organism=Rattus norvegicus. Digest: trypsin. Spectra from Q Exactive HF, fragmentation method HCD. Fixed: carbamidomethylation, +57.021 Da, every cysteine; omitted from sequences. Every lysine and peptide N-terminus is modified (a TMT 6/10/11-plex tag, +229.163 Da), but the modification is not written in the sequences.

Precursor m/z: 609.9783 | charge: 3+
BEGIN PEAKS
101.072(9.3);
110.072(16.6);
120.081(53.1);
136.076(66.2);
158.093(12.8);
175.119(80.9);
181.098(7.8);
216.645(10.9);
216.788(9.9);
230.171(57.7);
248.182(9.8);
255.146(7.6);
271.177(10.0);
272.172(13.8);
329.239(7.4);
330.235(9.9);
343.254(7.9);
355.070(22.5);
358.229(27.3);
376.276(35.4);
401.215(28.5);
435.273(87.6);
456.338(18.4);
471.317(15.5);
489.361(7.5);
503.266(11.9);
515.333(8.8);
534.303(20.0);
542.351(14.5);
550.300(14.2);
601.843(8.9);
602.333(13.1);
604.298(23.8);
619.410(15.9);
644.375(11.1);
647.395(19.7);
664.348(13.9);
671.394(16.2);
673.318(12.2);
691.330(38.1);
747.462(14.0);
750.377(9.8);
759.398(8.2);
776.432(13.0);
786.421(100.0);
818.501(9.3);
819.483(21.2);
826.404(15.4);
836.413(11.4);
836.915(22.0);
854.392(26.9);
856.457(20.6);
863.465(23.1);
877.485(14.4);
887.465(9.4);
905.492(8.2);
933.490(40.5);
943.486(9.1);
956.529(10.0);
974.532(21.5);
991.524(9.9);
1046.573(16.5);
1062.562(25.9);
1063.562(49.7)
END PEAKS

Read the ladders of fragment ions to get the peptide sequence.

In neutral form, the 3+ precursor at m/z 609.9783 has a mass of 1826.913 Da.

Reading from the C-terminal end, the y series starts at water plus a proton (19.018):
y1 175.119: +156.101 = R
y2 272.172: +97.053 = P
y4 534.303: +262.131 = a gap, perhaps V + Y
y5 647.395: +113.092 = L/I
y6 776.432: +129.037 = E
y7 877.485: +101.053 = T
y8 974.532: +97.047 = P
Taking the last y ion from MH+ leaves 853.39 = a stretch that the mass alone does not identify

b ions, from the N-terminus, starting at a proton (1.007):
b1 329.239: +328.232 = V with the terminal +229.16
b3 604.298: +275.059 = a gap, perhaps C(+57.02) + D
b4 691.330: +87.032 = S
b5 854.392: +163.062 = Y

From these steps alone: V[275.059]SYPTEL[262.131]PR. Any L could be I.

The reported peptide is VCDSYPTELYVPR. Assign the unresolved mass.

- C[Carbamidomethyl]D: calculated 275.058, observed 275.059
- YV: calculated 262.132, observed 262.131
The whole peptide comes to 1826.908 Da, against 1826.913 measured.

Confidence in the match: 99%
Annotated peaks:
136.076	imm Y
158.093	y1-NH3
175.119	y1
230.171	cleaved tag
255.146	y2-NH3
272.172	y2
329.239	b1
534.303	y4
604.298	b3
647.395	y5
673.318	b4-H2O
691.330	b4
759.398	y6-NH3
776.432	y6
826.404	a5
854.392	b5
877.485	y7
956.529	y8-H2O
974.532	y8